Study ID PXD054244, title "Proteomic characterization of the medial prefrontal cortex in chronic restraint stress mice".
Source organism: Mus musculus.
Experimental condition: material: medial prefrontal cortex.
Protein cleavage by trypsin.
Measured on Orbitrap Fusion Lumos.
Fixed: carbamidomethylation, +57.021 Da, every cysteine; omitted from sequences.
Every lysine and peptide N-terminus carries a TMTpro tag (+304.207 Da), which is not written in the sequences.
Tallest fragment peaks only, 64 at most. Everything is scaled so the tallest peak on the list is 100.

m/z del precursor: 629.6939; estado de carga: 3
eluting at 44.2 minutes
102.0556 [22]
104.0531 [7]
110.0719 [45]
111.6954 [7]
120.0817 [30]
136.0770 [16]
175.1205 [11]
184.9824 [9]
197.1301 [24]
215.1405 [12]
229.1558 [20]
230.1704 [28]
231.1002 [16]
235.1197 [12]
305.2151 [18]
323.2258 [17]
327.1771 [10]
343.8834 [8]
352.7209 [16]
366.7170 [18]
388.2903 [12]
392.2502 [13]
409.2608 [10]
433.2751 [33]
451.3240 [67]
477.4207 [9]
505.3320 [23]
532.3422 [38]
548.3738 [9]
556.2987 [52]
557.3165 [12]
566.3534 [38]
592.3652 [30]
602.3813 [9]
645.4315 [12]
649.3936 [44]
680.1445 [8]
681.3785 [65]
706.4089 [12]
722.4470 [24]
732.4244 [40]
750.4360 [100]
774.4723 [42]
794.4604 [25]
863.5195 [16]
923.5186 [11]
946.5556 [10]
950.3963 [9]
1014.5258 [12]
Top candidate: SLSGTLTELDDK - secure, 99%
Modified residues: only the fixed ones; Formula: C69[13C]14H141N15[15N]4O29; Intensity explained: 53%; Bonds covered: 11 of 11; Residues the ladder does not order: none
Ion assignments: E immonium = 102.0556, TL-H2O internal = 197.1301, TL internal = 215.1405, TE internal = 231.1002, cleaved tag = 305.2151, b(1) = 392.2502, y(1) = 451.3240, b(2) = 505.3320, y(2) = 566.3534, b(3) = 592.3652, b(4) = 649.3936, y(3) = 681.3785, a(5) = 722.4470, b(5)-H2O = 732.4244, b(5) = 750.4360, y(4) = 794.4604, b(6) = 863.5195, y(5) = 923.5186, b(7)-H2O = 946.5556